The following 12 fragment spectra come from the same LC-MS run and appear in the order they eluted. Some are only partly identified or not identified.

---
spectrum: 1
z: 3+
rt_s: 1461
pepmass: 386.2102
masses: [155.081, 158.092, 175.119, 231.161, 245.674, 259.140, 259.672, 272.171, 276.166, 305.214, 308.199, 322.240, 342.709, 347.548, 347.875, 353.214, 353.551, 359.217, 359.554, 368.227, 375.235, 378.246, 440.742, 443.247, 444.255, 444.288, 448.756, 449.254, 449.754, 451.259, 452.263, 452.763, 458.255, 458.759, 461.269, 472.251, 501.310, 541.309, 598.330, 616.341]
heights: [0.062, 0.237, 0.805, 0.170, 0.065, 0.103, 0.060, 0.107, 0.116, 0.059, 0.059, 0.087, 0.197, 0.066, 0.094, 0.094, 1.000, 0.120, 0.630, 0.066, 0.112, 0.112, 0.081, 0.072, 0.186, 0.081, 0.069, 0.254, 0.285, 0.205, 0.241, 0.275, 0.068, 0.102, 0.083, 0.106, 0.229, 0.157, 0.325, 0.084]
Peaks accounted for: y1 at 175.119 | y2 at 276.166 | y3 at 375.235 | b1++ at 231.161 | b2++ at 259.672 | b3++ at 308.199 | y1-NH3 at 158.092 | y2-NH3 at 259.140 | y4-H3PO4 at 444.255 | y5-H3PO4 at 541.309 | y6-H3PO4 at 598.330 | b2-NH3 at 501.310 | b4-H3PO4++ at 342.709 | precursor-H3PO4+++ at 353.551 | int GP at 155.081 | tag ion at 305.214
Candidates:
* (+304.21)-RGPS(+79.97)VTR	probable
Modifications: a TMTpro tag on the N-terminus and phosphorylation on S4; Theoretical neutral mass: 1155.6086 Da; Observed mass: 1155.609 Da

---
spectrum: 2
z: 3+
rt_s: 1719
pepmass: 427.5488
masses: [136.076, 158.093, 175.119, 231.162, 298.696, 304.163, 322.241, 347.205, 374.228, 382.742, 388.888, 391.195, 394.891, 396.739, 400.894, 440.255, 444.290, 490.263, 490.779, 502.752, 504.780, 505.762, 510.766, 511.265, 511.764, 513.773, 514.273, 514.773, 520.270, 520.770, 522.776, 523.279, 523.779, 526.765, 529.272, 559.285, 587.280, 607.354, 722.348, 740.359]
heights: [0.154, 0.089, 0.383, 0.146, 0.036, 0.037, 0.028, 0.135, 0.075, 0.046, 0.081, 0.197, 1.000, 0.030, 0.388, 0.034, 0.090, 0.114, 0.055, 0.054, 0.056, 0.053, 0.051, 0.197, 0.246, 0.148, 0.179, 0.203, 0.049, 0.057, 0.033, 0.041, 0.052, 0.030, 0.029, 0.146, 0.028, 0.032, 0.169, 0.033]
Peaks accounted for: y1 at 175.119 | y2 at 304.163 | y3 at 391.195 | y4 at 490.263 | b1++ at 231.162 | y1-NH3 at 158.093 | y5-H3PO4 at 559.285 | y6-H3PO4 at 722.348 | b2-NH3 at 607.354 | b3-H3PO4++ at 347.205 | b4-H3PO4++ at 396.739 | b5-H3PO4++ at 440.255 | b6-H3PO4++ at 504.780 | precursor-H3PO4+++ at 394.891 | Imm-Y at 136.076
Candidates:
* (+304.21)-RYS(+79.97)VSER	secure
Modifications: a TMTpro tag on the N-terminus and phosphorylation on S3; Theoretical neutral mass: 1279.6247 Da; Observed mass: 1279.625 Da

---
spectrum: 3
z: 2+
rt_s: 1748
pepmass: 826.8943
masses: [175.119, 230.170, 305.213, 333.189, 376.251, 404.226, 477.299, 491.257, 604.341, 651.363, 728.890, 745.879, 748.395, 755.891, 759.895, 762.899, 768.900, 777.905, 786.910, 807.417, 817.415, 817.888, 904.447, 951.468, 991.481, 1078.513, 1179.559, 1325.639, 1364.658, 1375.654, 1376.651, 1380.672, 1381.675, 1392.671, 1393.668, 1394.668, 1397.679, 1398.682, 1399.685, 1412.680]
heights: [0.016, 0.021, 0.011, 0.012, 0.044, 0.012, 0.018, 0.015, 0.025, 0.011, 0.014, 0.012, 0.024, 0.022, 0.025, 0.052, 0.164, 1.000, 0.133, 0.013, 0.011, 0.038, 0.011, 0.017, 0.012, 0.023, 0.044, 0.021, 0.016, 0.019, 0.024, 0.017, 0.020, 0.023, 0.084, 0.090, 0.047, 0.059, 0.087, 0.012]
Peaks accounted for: y1 at 175.119 | y3 at 333.189 | y4 at 404.226 | y5 at 491.257 | y6 at 604.341 | y8 at 748.395 | b1 at 376.251 | b2 at 477.299 | b4 at 651.363 | y9-H3PO4 at 817.415 | y10-H3PO4 at 904.447 | y11-H3PO4 at 991.481 | y12-H3PO4 at 1078.513 | y13-H3PO4 at 1179.559 | b6-H3PO4 at 807.417 | b8-H3PO4 at 951.468 | precursor-H3PO4++ at 777.905 | precursor-H2O++ at 817.888 | tag ion at 305.213
Candidates:
* (+304.21)-ATSSSS(+79.97)GSLSATGR	favoured
* (+304.21)-ATSSS(+79.97)SGSLSATGR	outside chance
Too few site-determining ions to place the modification firmly.
Observed mass: 1651.774 Da

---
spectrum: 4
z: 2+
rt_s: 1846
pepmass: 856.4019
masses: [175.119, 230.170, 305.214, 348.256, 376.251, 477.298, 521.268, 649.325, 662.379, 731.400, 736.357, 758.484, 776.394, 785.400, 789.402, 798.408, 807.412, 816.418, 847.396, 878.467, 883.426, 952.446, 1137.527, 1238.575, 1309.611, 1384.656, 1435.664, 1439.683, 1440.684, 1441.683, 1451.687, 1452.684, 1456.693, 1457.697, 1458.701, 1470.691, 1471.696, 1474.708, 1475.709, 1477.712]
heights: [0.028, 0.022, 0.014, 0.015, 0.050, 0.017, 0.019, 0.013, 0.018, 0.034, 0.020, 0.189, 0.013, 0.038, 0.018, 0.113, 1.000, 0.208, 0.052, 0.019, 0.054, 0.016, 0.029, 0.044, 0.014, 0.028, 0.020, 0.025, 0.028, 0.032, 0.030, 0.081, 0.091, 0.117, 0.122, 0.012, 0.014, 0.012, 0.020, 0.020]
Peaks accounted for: y1 at 175.119 | y5 at 521.268 | y6 at 649.325 | y7 at 736.357 | y8 at 883.426 | b1 at 376.251 | b2 at 477.298 | b4 at 662.379 | y9-H3PO4 at 952.446 | y11-H3PO4 at 1137.527 | y12-H3PO4 at 1238.575 | b5-H3PO4 at 731.400 | b6-H3PO4 at 878.467 | a1 at 348.256 | precursor-H3PO4++ at 807.412 | precursor-H2O++ at 847.396 | tag ion at 305.214
Candidates:
* (+304.21)-ATGQS(+79.97)FSQGTTSR	secure
Modifications: a TMTpro tag on the N-terminus and phosphorylation on S5; Theoretical neutral mass: 1710.7899 Da; Observed mass: 1710.789 Da

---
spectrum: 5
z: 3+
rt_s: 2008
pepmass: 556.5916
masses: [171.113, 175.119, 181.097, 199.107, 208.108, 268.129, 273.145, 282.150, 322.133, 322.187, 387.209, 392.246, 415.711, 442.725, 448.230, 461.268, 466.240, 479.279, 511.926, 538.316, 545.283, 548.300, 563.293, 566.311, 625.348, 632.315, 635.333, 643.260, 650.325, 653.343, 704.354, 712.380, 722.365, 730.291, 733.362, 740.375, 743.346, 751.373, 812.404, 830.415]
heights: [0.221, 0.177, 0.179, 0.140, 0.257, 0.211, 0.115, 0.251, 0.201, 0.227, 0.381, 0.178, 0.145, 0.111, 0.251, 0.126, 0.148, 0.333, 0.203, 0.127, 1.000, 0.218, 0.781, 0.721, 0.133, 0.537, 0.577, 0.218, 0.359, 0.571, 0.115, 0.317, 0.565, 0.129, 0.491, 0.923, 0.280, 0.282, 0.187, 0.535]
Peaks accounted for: y1 at 175.119 | y2 at 322.187 | y5 at 643.260 | y5++ at 322.133 | y6 at 730.291 | b1 at 392.246 | b2 at 479.279 | b3 at 566.311 | b4 at 653.343 | b5 at 740.375 | y4-H3PO4 at 448.230 | y5-H3PO4 at 545.283 | y5-H3PO4++ at 273.145 | y6-H3PO4 at 632.315 | y7-H3PO4 at 733.362 | y8-H3PO4 at 830.415 | y8-H3PO4++ at 415.711 | b2-H2O at 461.268 | b3-H2O at 548.300 | b4-H2O at 635.333 | b5-H2O at 722.365 | a3 at 538.316 | a4 at 625.348 | a5 at 712.380 | int PT-CO at 171.113 | int PT-H2O at 181.097 | int PT at 199.107
Candidates:
* (+304.21)-SSSSSPTSPGS(+79.97)FR	uncertain
* (+304.21)-SSSSSPTS(+79.97)PGSFR	outside chance
* (+304.21)-SSSSSPT(+79.97)SPGSFR	outside chance
Too few site-determining ions to place the modification firmly.
Observed mass: 1666.753 Da

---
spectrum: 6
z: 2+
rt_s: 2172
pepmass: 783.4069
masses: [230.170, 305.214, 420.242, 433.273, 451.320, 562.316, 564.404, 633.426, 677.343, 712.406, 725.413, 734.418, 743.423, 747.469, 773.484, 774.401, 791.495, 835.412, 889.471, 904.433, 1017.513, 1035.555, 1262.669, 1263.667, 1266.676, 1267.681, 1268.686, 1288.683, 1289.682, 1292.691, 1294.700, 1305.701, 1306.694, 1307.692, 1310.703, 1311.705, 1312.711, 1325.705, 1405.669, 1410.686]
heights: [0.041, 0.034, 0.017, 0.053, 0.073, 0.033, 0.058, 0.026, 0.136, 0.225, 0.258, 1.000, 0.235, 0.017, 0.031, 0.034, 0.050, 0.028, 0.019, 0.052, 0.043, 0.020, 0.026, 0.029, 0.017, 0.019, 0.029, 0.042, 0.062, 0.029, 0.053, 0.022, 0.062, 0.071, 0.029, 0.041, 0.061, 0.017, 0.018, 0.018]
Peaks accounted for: y1 at 451.320 | y2 at 564.404 | y5 at 889.471 | b1 at 433.273 | b2 at 562.316 | b3 at 677.343 | b5 at 835.412 | y3-H3PO4 at 633.426 | y5-H3PO4 at 791.495 | y7-H3PO4 at 1035.555 | b6-H3PO4 at 904.433 | b7-H3PO4 at 1017.513 | precursor-H3PO4++ at 734.418 | precursor-H2O++ at 774.401 | tag ion at 305.214
Candidates:
* (+304.21)-QEDGTS(+79.97)LK(+304.21)	secure
Modifications: a TMTpro tag on the N-terminus, phosphorylation on S6 and a TMTpro tag on K8; Theoretical neutral mass: 1564.7995 Da; Observed mass: 1564.799 Da

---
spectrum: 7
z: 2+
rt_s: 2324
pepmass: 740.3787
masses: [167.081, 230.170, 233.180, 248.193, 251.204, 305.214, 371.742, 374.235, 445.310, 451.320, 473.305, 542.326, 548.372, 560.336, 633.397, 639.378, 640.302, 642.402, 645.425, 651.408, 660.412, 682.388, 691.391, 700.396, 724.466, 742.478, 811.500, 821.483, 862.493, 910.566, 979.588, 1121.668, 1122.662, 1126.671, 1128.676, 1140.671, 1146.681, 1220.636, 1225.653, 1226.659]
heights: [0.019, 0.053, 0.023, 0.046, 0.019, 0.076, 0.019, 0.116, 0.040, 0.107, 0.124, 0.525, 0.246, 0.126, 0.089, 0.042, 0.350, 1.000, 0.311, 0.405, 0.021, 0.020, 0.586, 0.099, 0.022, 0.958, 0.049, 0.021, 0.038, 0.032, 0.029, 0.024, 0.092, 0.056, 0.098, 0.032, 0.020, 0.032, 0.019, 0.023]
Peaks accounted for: y1 at 451.320 | y2 at 548.372 | y3 at 645.425 | y4 at 742.478 | y4++ at 371.742 | y4-H2O at 724.466 | y5-H3PO4 at 811.500 | y6-H3PO4 at 910.566 | b2-H3PO4 at 473.305 | b3-H3PO4 at 640.302 | precursor-H3PO4++ at 691.391 | tag ion at 305.214
Candidates:
* (+304.21)-S(+79.97)VS(+79.97)PPPK(+304.21)	secure
Modifications: a TMTpro tag on the N-terminus, phosphorylation on S1, phosphorylation on S3 and a TMTpro tag on K7; Theoretical neutral mass: 1478.7432 Da; Observed mass: 1478.743 Da

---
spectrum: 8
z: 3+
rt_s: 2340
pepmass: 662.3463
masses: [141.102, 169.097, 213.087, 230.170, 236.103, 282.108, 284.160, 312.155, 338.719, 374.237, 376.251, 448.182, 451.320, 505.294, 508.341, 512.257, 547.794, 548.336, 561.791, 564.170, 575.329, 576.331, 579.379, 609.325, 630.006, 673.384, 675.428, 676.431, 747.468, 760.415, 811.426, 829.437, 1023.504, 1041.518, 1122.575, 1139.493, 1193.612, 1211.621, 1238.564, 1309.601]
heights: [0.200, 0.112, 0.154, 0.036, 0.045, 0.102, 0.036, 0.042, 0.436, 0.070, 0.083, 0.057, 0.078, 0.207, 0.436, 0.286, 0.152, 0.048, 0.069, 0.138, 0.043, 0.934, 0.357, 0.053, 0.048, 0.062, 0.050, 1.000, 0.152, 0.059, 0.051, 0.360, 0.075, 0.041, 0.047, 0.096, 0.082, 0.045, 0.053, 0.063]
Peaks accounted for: y1 at 451.320 | y2 at 508.341 | y3 at 579.379 | y4 at 676.431 | y4++ at 338.719 | y5 at 747.468 | y5++ at 374.237 | b1 at 376.251 | b2 at 505.294 | b3 at 576.331 | b4 at 673.384 | b5 at 760.415 | b8 at 1139.493 | b9 at 1238.564 | b10 at 1309.601 | b6-H3PO4 at 829.437 | b8-H3PO4 at 1041.518 | b10-H3PO4 at 1211.621 | a3 at 548.336 | int AP-CO at 141.102 | int AP at 169.097 | int PD at 213.087 | int PDV at 312.155 | int PSS(+79.97)PD at 564.170
Candidates:
* (+304.21)-AEAPSS(+79.97)PDVAPAGK(+304.21)	secure
Modifications: a TMTpro tag on the N-terminus, phosphorylation on S6 and a TMTpro tag on K14; Theoretical neutral mass: 1984.0164 Da; Observed mass: 1984.017 Da

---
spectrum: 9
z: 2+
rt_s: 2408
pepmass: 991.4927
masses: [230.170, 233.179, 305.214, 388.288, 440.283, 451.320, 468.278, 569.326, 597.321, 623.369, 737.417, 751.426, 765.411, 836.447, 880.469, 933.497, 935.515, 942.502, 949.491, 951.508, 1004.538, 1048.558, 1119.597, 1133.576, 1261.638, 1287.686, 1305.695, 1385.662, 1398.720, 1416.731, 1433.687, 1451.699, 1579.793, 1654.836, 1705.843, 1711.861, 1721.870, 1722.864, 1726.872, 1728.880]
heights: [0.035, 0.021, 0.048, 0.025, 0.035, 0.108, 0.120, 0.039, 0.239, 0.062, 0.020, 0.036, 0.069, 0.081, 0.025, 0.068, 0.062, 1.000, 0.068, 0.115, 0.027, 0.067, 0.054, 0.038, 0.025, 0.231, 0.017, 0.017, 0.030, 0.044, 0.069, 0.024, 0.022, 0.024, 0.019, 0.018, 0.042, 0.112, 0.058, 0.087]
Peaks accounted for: y1 at 451.320 | y3 at 623.369 | y4 at 751.426 | y5 at 880.469 | y10 at 1385.662 | b1 at 468.278 | b2 at 597.321 | b4 at 765.411 | b5 at 836.447 | b6 at 935.515 | y6-H3PO4 at 949.491 | y7-H3PO4 at 1048.558 | y8-H3PO4 at 1119.597 | y10-H3PO4 at 1287.686 | y11-H3PO4 at 1416.731 | b7-H3PO4 at 1004.538 | b8-H3PO4 at 1133.576 | b9-H3PO4 at 1261.638 | b11-H3PO4 at 1433.687 | a1 at 440.283 | a2 at 569.326 | a4 at 737.417 | precursor-H3PO4++ at 942.502 | tag ion at 305.214
Candidates:
* (+304.21)-YEPAAVS(+79.97)EQGDK(+304.21)	secure
Modifications: a TMTpro tag on the N-terminus, phosphorylation on S7 and a TMTpro tag on K12; Theoretical neutral mass: 1980.9691 Da; Observed mass: 1980.971 Da

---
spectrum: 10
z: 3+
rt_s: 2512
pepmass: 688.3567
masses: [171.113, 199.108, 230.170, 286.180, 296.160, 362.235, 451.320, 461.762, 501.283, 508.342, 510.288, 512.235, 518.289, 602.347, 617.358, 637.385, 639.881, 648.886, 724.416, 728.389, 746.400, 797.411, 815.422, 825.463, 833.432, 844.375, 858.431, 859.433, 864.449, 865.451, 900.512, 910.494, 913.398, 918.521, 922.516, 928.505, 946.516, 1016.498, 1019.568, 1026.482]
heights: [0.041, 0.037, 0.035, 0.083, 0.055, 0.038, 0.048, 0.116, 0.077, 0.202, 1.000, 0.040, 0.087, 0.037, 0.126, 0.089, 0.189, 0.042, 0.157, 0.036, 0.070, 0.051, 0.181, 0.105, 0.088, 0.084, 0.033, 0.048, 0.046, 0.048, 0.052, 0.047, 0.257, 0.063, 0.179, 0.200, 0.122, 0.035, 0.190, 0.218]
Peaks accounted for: y1 at 451.320 | y2 at 508.342 | y3 at 637.385 | y4 at 724.416 | y5 at 825.463 | y6 at 922.516 | y6++ at 461.762 | y7 at 1019.568 | y7++ at 510.288 | b1 at 362.235 | b5 at 844.375 | y7-H2O++ at 501.283 | b3-H3PO4 at 518.289 | b4-H3PO4 at 617.358 | b5-H3PO4 at 746.400 | b6-H3PO4 at 833.432 | b6-H2O at 913.398 | b7-H3PO4 at 946.516 | b7-H2O at 1026.482 | int PT-CO at 171.113 | int PT at 199.108 | int PPT at 296.160 | int PPTSE at 512.235
Candidates:
* (+304.21)-GSS(+79.97)VESLPPTSEGK(+304.21)	uncertain
* (+304.21)-GS(+79.97)SVESLPPTSEGK(+304.21)	outside chance
Too few site-determining ions to place the modification firmly.
Observed mass: 2062.048 Da

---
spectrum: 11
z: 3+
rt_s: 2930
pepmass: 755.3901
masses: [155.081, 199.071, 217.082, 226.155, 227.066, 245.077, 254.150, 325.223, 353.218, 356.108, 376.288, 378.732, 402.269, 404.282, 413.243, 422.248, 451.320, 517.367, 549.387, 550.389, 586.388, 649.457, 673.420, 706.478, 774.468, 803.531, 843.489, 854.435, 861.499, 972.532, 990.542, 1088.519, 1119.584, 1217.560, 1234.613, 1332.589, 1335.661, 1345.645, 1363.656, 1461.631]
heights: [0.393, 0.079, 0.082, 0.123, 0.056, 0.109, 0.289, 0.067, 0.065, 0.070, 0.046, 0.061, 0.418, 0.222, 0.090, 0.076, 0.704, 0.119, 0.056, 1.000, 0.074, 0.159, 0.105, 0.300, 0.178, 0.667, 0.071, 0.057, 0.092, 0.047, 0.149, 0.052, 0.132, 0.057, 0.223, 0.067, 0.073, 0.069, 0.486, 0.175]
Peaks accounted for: y1 at 451.320 | y2 at 550.389 | y3 at 649.457 | y4 at 706.478 | y5 at 803.531 | y5++ at 402.269 | b1 at 404.282 | b2 at 517.367 | b7 at 1088.519 | b8 at 1217.560 | b9 at 1332.589 | b10 at 1461.631 | b3-H3PO4 at 586.388 | b4-H3PO4 at 673.420 | b5-H3PO4 at 774.468 | b5-H2O at 854.435 | b6-H3PO4 at 861.499 | b7-H3PO4 at 990.542 | b8-H3PO4 at 1119.584 | b9-H3PO4 at 1234.613 | b10-H3PO4 at 1363.656 | a1 at 376.288 | int PG at 155.081 | int SE-H2O at 199.071 | int SE at 217.082 | int ED-H2O at 227.066 | int ED at 245.077 | int PGV at 254.150 | int PGVV at 353.218
Candidates:
* (+304.21)-VLS(+79.97)STSEEDEPGVVK(+304.21)	favoured
* (+304.21)-VLSS(+79.97)TSEEDEPGVVK(+304.21)	outside chance
Too few site-determining ions to place the modification firmly.
Observed mass: 2263.148 Da

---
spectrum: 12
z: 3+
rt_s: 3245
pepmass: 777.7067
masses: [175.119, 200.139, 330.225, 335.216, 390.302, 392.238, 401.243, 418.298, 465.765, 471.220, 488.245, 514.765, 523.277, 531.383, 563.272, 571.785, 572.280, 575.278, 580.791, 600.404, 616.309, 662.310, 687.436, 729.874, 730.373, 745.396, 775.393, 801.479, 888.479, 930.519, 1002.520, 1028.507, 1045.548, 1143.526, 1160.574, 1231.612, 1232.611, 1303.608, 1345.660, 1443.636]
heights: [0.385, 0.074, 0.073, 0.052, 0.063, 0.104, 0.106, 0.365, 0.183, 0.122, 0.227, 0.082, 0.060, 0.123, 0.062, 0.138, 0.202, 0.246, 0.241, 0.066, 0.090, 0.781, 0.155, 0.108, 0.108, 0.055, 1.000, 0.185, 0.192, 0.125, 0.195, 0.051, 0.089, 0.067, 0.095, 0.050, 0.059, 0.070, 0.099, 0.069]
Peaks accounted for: y1 at 175.119 | y4 at 488.245 | y5 at 575.278 | y6 at 662.310 | y7 at 775.393 | y8 at 888.479 | y9 at 1002.520 | y12 at 1303.608 | b1 at 418.298 | b2 at 531.383 | b6 at 1028.507 | b7 at 1143.526 | b10 at 1443.636 | y4-NH3 at 471.220 | b3-H3PO4 at 600.404 | b4-H3PO4 at 687.436 | b5-H3PO4 at 801.479 | b6-H3PO4 at 930.519 | b7-H3PO4 at 1045.548 | b8-H3PO4 at 1160.574 | b9-H3PO4 at 1231.612 | b10-H3PO4 at 1345.660 | a1 at 390.302 | b9-H3PO4 isotope at 1232.611
Candidates:
* (+304.21)-LLS(+79.97)SNEDDANILSSPTDR	favoured
* (+304.21)-LLSS(+79.97)NEDDANILSSPTDR	outside chance
Too few site-determining ions to place the modification firmly.
Observed mass: 2330.098 Da

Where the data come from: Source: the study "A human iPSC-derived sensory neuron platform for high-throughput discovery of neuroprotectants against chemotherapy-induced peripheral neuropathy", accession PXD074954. The sample was prepared from Homo sapiens. Conditions of this sample: run type: fraction series; extract: Fe-NTA phosphopeptide enrichment; fraction: 11. The digest was prepared with trypsin. Tandem mass spectra were obtained on Orbitrap Ascend by means of HCD fragmentation.